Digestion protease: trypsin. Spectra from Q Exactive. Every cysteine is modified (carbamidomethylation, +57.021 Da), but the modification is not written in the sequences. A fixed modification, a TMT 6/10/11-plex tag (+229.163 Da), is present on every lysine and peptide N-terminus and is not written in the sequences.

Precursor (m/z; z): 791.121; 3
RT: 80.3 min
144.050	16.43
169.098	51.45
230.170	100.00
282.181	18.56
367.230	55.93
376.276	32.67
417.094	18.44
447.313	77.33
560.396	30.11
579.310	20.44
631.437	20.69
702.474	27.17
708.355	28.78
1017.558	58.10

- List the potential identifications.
  HPDEPVLLEEPAIAALAK
Posterior probability: 0.99
Not ruled out: -

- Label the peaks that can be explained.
  int. PA = 169.098; whole tag = 230.170; int. PAI = 282.181; b1 = 367.230; y1 = 376.276; y2 = 447.313; y3 = 560.396; b3 = 579.310; y4 = 631.437; y5 = 702.474; b4 = 708.355; b7 = 1017.558

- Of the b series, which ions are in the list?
  b1, b3, b4 and b7.